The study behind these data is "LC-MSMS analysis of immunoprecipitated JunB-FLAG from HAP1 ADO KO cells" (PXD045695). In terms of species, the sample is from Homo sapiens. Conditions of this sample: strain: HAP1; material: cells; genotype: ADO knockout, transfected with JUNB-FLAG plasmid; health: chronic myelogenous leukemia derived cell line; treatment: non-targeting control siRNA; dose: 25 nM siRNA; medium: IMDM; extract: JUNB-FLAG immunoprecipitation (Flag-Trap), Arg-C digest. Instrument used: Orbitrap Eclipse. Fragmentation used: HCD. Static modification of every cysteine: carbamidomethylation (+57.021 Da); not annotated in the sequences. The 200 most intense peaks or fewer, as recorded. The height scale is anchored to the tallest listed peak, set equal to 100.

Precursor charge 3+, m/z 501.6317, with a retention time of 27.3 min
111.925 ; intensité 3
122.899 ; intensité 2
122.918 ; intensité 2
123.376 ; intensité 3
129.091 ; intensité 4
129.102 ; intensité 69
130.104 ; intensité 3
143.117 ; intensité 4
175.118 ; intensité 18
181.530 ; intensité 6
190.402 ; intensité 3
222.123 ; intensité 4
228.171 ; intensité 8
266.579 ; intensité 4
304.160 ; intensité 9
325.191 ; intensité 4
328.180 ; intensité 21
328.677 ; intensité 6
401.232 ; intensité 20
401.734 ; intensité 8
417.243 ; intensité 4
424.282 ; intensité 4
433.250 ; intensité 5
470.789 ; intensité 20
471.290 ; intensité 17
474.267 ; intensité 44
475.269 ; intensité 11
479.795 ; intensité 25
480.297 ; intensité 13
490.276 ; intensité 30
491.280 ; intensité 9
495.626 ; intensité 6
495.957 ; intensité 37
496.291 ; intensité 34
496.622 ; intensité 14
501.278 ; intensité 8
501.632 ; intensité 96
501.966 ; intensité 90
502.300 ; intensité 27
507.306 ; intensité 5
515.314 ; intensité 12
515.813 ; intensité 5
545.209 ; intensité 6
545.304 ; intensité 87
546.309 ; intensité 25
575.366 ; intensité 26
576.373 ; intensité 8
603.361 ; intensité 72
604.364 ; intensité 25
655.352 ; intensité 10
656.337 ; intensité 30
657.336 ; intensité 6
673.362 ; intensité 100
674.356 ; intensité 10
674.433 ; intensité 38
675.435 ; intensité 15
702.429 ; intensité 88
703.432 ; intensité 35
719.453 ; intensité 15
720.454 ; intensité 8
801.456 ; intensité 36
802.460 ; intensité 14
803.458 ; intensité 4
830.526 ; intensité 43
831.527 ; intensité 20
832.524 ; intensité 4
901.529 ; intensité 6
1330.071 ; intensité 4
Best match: RYIGIVKQAGLER (0.99)
Modified residues: none
Elemental formula: C67H115N21O18
Calculated monoisotopic mass: 1501.8729 Da
Error: +0.2 ppm
Bond coverage: 10 of 12
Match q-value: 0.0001
Protein: Heterogeneous nuclear ribonucleoprotein F (HNRNPF, P52597)
Protein positions: 218-230
Residues whose order the peaks leave open: R1-I3
Fragment annotation:
y1+: 175.118
internal VK: 228.171
y2+: 304.160
y6-H2O++: 328.180
y7++: 401.232
y7++ 13C: 401.734
y3+: 417.243
b3+: 433.250
b8-H2O++: 470.789
b8-H2O++ 13C: 471.290
y4+: 474.267
y4+ 13C: 475.269
b8++: 479.795
b8++ 13C: 480.297
b4+: 490.276
b4+ 13C: 491.280
precursor-H2O+++: 495.626
precursor-NH3+++: 495.957
precursor-NH3+++ 13C: 496.291
precursor-NH3+++ 13C2: 496.622
precursor+++: 501.632
precursor+++ 13C: 501.966
precursor+++ 13C2: 502.300
y9++: 507.306
b9++: 515.314
b9++ 13C: 515.813
y5+: 545.304
y5+ 13C: 546.309
a5+: 575.366
a5+ 13C: 576.373
b5+: 603.361
b5+ 13C: 604.364
y6-H2O+: 655.352
y6-NH3+: 656.337
y6-NH3+ 13C: 657.336
y6+: 673.362
a6+: 674.433
a6+ 13C: 675.435
b6+: 702.429
b6+ 13C: 703.432
y7+: 801.456
y7+ 13C: 802.460
y7+ 13C2: 803.458
b7+: 830.526
b7+ 13C: 831.527
b7+ 13C2: 832.524